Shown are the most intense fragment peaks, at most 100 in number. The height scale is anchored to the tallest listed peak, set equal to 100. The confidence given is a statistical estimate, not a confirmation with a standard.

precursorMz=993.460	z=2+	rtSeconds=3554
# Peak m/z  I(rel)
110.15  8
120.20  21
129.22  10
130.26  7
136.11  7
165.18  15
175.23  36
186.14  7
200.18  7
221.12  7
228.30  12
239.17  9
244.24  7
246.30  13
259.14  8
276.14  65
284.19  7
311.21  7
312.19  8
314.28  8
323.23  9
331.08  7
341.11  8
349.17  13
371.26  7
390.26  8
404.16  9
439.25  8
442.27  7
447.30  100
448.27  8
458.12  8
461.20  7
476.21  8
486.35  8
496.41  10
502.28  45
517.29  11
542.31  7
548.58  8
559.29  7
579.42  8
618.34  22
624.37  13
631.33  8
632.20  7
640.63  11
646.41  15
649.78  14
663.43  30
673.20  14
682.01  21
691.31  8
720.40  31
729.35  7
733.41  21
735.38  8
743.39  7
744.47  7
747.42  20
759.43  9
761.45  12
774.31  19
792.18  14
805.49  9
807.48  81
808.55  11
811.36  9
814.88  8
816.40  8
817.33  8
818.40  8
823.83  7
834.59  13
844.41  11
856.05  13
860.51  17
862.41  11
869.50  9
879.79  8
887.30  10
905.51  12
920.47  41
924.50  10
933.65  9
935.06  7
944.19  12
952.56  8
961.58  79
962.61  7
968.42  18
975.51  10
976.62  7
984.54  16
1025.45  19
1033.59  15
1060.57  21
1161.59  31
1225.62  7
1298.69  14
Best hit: FQYGQHTVTLETGM[Oxidation]MAR - more likely than not, 70%; or FQYGQHTVTLETGMM[Oxidation]AR - less likely, 30%
Positional isomers that this scan does not fully resolve.
Neutral mass: 1984.905 Da
Peak identities (first sequence): 961.58 = b8 | 276.14 = b2 | 175.23 = y1 | 682.01 = y12^2 or y6 | 733.41 = a6 | 1025.45 = y9 | 984.54 = prec-H2O^2 | 624.37 = b5 | 246.30 = y2 | 856.05 = y15^2 | 761.45 = b6 | 844.41 = b7-H2O | 862.41 = b7 | 924.50 = y8 | 496.41 = b4 | 811.36 = y7 | 259.14 = b2-NH3 | 439.25 = b3 | 110.15 = imm H | 1225.62 = y11 | 136.11 = imm Y | 962.61 = b8 13C | 743.39 = b6-H2O

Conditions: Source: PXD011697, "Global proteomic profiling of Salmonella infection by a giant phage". Sample conditions: organism: Salmonella enterica serovar Typhimurium; material: cells; medium: M9CA medium with glucose. Proteins were subjected to digestion with trypsin. What were the spectra measured on? Orbitrap Fusion Lumos. Fragment masses are of low resolution, good to about 0.5 m/z.